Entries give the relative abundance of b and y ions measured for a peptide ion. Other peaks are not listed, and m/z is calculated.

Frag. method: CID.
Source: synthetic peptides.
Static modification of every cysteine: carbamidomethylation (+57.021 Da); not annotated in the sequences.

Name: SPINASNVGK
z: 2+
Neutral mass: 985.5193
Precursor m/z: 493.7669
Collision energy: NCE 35
|| 质荷比 || 相对强度 || 归属 ||
|| 147.113 || 1 || y1 ||
|| 185.092 || 9 || b2 ||
|| 204.134 || 12 || y2 ||
|| 288.161 || 1 || y6^2 ||
|| 298.176 || 17 || b3 ||
|| 303.203 || 5 || y3 ||
|| 345.182 || 1 || y7^2 ||
|| 401.725 || 29 || y8^2 ||
|| 412.219 || 13 || b4 ||
|| 417.246 || 8 || y4 ||
|| 450.251 || 54 || y9^2 ||
|| 483.256 || 14 || b5 ||
|| 504.278 || 29 || y5 ||
|| 570.288 || 2 || b6 ||
|| 575.315 || 41 || y6 ||
|| 684.331 || 2 || b7 ||
|| 689.358 || 100 || y7 ||
|| 783.400 || 11 || b8 ||
|| 802.442 || 38 || y8 ||
|| 840.421 || 3 || b9 ||
|| 899.495 || 1 || y9 ||
$$$$

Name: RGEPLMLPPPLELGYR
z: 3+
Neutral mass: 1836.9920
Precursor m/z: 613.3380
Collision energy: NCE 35
|| 质荷比 || 相对强度 || 归属 ||
|| 175.119 || 1 || y1 ||
|| 198.106 || 1 || y3^2 ||
|| 214.130 || 1 || b2 ||
|| 220.616 || 1 || b4^2 ||
|| 277.158 || 1 || b5^2 ||
|| 319.169 || 1 || y5^2 ||
|| 338.182 || 1 || y2 ||
|| 342.679 || 1 || b6^2 ||
|| 343.172 || 1 || b3 ||
|| 395.204 || 1 || y3 ||
|| 399.221 || 14 || b7^2 ||
|| 424.237 || 1 || y7^2 ||
|| 440.225 || 1 || b4 ||
|| 447.747 || 3 || b8^2 ||
|| 472.764 || 1 || y8^2 ||
|| 496.273 || 2 || b9^2 ||
|| 508.288 || 1 || y4 ||
|| 521.290 || 100 || y9^2 ||
|| 544.800 || 1 || b10^2 ||
|| 553.309 || 3 || b5 ||
|| 577.832 || 7 || y10^2 ||
|| 601.342 || 1 || b11^2 ||
|| 637.330 || 1 || y5 ||
|| 643.352 || 1 || y11^2 ||
|| 684.350 || 12 || b6 ||
|| 699.894 || 1 || y12^2 ||
|| 722.405 || 1 || b13^2 ||
|| 750.414 || 1 || y6 ||
|| 750.916 || 1 || b14^2 ||
|| 797.434 || 40 || b7 ||
|| 812.942 || 1 || y14^2 ||
|| 832.447 || 1 || b15^2 ||
|| 841.453 || 1 || y15^2 ||
|| 847.467 || 2 || y7 ||
|| 894.487 || 1 || b8 ||
|| 944.520 || 6 || y8 ||
|| 991.539 || 1 || b9 ||
|| 1041.573 || 13 || y9 ||
|| 1088.592 || 1 || b10 ||
|| 1154.657 || 1 || y10 ||
|| 1201.676 || 1 || b11 ||
|| 1285.697 || 1 || y11 ||
$$$$

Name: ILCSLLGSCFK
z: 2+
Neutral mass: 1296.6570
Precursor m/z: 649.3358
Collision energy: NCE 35
|| 质荷比 || 相对强度 || 归属 ||
|| 227.175 || 9 || b2 ||
|| 294.181 || 4 || y2 ||
|| 356.178 || 1 || y6^2 ||
|| 387.206 || 13 || b3 ||
|| 412.720 || 1 || y7^2 ||
|| 454.212 || 15 || y3 ||
|| 456.236 || 3 || y8^2 ||
|| 474.238 || 8 || b4 ||
|| 536.252 || 54 || y9^2 ||
|| 541.244 || 27 || y4 ||
|| 587.322 || 32 || b5 ||
|| 592.794 || 7 || y10^2 ||
|| 598.265 || 100 || y5 ||
|| 700.406 || 45 || b6 ||
|| 711.349 || 71 || y6 ||
|| 757.428 || 14 || b7 ||
|| 824.433 || 12 || y7 ||
|| 844.460 || 6 || b8 ||
|| 911.466 || 33 || y8 ||
|| 1004.490 || 4 || b9 ||
|| 1071.496 || 53 || y9 ||
|| 1151.559 || 6 || b10 ||
|| 1184.580 || 2 || y10 ||
$$$$

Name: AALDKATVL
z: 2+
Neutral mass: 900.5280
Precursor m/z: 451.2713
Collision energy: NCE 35
|| 质荷比 || 相对强度 || 归属 ||
|| 132.102 || 12 || y1 ||
|| 143.081 || 12 || b2 ||
|| 231.170 || 14 || y2 ||
|| 250.147 || 1 || b5^2 ||
|| 256.166 || 10 || b3 ||
|| 332.218 || 2 || y3 ||
|| 336.190 || 1 || b7^2 ||
|| 371.193 || 8 || b4 ||
|| 380.234 || 54 || y7^2 ||
|| 385.724 || 16 || b8^2 ||
|| 403.255 || 4 || y4 ||
|| 415.753 || 7 || y8^2 ||
|| 499.287 || 4 || b5 ||
|| 531.350 || 7 || y5 ||
|| 570.325 || 5 || b6 ||
|| 646.377 || 39 || y6 ||
|| 671.372 || 25 || b7 ||
|| 759.461 || 76 || y7 ||
|| 770.441 || 100 || b8 ||
|| 830.498 || 2 || y8 ||
$$$$